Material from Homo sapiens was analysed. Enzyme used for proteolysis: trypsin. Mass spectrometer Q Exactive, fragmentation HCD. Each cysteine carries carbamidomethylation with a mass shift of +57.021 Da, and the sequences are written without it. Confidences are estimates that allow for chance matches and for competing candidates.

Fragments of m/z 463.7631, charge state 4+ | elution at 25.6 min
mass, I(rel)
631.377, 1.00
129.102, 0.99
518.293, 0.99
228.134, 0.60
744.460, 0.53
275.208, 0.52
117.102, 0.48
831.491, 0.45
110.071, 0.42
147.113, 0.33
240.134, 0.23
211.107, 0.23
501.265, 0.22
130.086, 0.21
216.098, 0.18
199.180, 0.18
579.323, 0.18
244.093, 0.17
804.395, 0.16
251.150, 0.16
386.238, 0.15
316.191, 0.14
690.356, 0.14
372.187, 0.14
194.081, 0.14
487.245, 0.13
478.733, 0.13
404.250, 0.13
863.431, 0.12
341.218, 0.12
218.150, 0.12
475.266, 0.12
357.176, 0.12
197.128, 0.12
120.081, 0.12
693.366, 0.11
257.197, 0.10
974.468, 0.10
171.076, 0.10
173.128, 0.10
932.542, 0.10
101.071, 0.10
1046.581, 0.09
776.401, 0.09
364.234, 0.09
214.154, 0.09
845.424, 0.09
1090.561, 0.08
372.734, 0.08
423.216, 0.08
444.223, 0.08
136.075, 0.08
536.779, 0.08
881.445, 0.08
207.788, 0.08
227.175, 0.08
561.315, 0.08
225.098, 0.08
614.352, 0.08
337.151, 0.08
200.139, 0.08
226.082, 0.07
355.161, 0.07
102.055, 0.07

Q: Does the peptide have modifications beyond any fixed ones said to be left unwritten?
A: Yes - formylation on T14.

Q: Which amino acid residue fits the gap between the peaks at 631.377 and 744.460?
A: The observed gap, 113.083, agrees with the residue mass of leucine or isoleucine (L/I), 113.084.

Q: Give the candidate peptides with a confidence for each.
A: VQLLHSQNTSLINT[Formyl]KK, probability 90%

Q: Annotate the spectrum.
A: y5 (631.377), y1-H2O (129.102), y4 (518.293), b2 (228.134), y6 (744.460), y2 (275.208), y7 (831.491), H immonium (110.071), y1 (147.113), b2-NH3 (211.107), y4-NH3 (501.265), y1-NH3 (130.086), internal-SQ (216.098), internal-LL-CO (199.180), internal-NT[Formyl] (244.093), internal-LH (251.150), y3-H2O (386.238), y5++ (316.191), internal-NT[Formyl]K (372.187), y3 (404.250), b3 (341.218), internal-INT[Formyl] (357.176), y2-H2O (257.197), y8 (932.542), Q immonium (101.071), y9 (1046.581), internal-LLH (364.234), b10-H2O (1090.561), y6++ (372.734), internal-LL (227.175), internal-HS (225.098), y5-NH3 (614.352), a2 (200.139), internal-NT[Formyl]-H2O (226.082)

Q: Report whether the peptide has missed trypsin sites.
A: 1, namely after K15.